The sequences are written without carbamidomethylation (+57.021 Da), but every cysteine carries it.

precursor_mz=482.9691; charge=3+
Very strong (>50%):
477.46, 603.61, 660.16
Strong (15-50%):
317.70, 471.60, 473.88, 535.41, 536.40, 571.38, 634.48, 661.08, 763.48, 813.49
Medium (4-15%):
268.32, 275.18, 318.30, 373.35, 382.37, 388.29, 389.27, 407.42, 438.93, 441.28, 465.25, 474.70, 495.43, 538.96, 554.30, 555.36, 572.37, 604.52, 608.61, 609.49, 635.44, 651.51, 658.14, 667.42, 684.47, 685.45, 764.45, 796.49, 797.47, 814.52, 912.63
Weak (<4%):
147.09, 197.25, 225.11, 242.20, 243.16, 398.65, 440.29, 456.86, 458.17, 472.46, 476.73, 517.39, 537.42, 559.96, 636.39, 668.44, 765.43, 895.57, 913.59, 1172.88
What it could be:
* KLSELLEVFIKK 99%
Modified residues: none; Mass error: -0.2 ppm; Share of listed intensity explained: 70%; Bond coverage: 11 of 11; Species: Chlamydomonas reinhardtii; Observed mass: 1445.885 Da; Order not shown by the fragments: none
Fragment matches:
660.16,y11 2+
603.61,y10 2+
535.41,y4
634.48,y5
571.38,b5
763.48,y6
317.70,y5 2+
813.49,b7
536.40,y4 isotope
373.35,y6-H2O 2+
388.29,y3
684.47,b6
554.30,b5-NH3
382.37,y6 2+
764.45,y6 isotope
438.93,y7 2+
635.44,y5 isotope
796.49,b7-NH3
572.37,b5 isotope
814.52,b7 isotope
667.42,b6-NH3
685.45,b6 isotope
268.32,y4 2+
797.47,b7-NH3 isotope
555.36,b5-NH3 isotope
495.43,y8 2+
912.63,b8
407.42,b7 2+
389.27,y3 isotope
275.18,y2
441.28,b4-NH3
242.20,b2
458.17,b4
668.44,b6-NH3 isotope
559.96,y9 2+
456.86,b8 2+
517.39,y4-H2O
913.59,b8 isotope
225.11,b2-NH3
895.57,b8-NH3
147.09,y1

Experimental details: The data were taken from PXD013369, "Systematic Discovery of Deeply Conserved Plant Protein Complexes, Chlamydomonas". This sample is of Chlamydomonas reinhardtii origin. Sample details: run type: fraction series; strain: UTEX 2337 (cell wall-less); material: whole cells; extract: nuclear extract (CelLytic PN kit); method: size exclusion fractionation (BioSep-SEC-s4000), Orbitrap Fusion; fraction: 27. Proteins were proteolysed with trypsin. Fragment masses are of low resolution, good to about 0.5 m/z.